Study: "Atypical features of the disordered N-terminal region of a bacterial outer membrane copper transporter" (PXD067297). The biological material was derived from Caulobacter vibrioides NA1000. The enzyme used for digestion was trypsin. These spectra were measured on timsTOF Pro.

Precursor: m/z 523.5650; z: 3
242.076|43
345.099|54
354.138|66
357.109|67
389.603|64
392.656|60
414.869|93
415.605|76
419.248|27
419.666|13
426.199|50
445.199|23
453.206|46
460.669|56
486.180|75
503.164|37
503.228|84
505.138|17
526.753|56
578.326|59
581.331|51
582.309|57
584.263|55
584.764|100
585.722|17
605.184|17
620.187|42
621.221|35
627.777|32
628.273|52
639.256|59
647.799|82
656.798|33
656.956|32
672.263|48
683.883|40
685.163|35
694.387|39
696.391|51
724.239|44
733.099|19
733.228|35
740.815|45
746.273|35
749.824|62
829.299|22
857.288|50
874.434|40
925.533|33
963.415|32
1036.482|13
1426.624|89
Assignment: AADGSDGGDEIYDRK, probability 90%
Modifications: none; Elemental formula: C63H97N19O28; Theoretical neutral mass: 1567.6750 Da; Precursor error: -1.2 ppm; Intensity explained: 16%; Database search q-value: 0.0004; Protein: Glycosyltransferase family 1 protein (CCNA_03922, A0A0H3J1H3); Residues: 9-23; Species: Caulobacter vibrioides
Ions assigned: {"1426.624": "y13", "526.753": "y9^2", "584.263": "y10^2", "857.288": "b10-H2O", "740.815": "y14-NH3^2", "694.387": "y5", "746.273": "b9", "627.777": "y11^2"}